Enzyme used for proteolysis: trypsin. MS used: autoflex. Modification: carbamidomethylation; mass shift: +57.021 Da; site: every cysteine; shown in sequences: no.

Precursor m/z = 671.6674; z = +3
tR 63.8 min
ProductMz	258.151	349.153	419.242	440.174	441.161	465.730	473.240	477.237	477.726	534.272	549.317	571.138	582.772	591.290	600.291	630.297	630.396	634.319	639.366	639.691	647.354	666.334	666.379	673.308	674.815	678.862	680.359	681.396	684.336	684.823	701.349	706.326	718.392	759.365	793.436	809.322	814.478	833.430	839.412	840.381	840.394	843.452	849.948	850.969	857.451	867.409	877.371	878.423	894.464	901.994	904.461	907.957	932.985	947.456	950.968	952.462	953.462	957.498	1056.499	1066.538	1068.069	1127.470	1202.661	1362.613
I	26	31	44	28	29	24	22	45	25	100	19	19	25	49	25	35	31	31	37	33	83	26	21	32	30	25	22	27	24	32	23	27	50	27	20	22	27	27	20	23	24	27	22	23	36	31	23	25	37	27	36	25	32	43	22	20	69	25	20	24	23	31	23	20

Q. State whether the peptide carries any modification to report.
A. No, none.

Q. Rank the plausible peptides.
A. ISGTHTEINLDNAIDMIR (high)

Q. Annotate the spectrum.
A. y_3 = 419.242, y_8-NH3^2 = 465.730, int. IDMI = 473.240, b_9^2 = 477.237, y_4 = 534.272, b_11-NH3^2 = 582.772, b_11^2 = 591.290, y_5 = 647.354, b_13-H2O^2 = 674.815, y_6-NH3 = 701.349, y_6 = 718.392, y_13^2 = 759.365, b_8 = 839.412, y_15^2 = 878.423, y_8 = 947.456, b_9 = 953.462, b_10 = 1066.538

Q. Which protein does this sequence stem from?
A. NAD(P) transhydrogenase, mitochondrial (NNT, Q13423), residues 905 to 922.

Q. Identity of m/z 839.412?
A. At m/z 839.412: b_8, corresponding to the first 8 residues (ISGTHTEI), charge 1+.